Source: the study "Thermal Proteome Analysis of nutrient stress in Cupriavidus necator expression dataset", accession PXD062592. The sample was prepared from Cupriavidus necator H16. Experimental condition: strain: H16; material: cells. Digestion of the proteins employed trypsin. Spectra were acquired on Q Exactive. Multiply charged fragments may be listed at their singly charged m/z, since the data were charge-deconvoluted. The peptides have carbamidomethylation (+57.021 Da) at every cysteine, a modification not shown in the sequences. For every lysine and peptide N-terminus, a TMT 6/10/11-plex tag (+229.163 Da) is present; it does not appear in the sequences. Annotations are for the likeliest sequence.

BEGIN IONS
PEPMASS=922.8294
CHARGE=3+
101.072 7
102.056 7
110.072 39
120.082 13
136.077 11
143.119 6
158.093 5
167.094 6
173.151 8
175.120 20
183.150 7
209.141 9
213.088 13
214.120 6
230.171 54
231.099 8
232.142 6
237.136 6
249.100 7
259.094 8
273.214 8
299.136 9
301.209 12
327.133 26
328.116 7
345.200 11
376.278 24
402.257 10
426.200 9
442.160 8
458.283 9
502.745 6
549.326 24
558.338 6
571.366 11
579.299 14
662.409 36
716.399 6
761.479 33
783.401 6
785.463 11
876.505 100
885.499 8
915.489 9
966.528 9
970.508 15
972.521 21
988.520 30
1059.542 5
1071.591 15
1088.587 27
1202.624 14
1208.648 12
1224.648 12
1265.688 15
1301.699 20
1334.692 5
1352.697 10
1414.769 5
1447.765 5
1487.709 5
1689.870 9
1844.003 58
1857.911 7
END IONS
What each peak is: {"y1": 175.12, "y2": 232.14, "y5": 558.34, "y8": 885.50, "y9": 972.52, "y10": 1071.59, "y11": 1224.65, "y12": 1352.70, "b1": 301.21, "b2": 402.26, "b3": 549.33, "b4": 662.41, "b5": 761.48, "b6": 876.51, "b8": 1088.59, "b9": 1202.62, "b10": 1301.70, "b11": 1414.77, "y1-NH3": 158.09, "y12-H2O": 1334.69, "a1": 273.21, "int. DP": 213.09, "int. NV": 214.12, "int. PDN": 327.13, "int. DPD": 328.12, "int. PDNV": 426.20, "int. DPDN": 442.16, "immonium Q": 101.07, "immonium H": 110.07, "immonium F": 120.08, "tag ion": 230.17}
Possible identities:
1) ATFIVDPDNVIQH[+15.9949]VSVNNLNVGR | 75%
2) something unlisted | 25%
Neutral mass: 2765.466 Da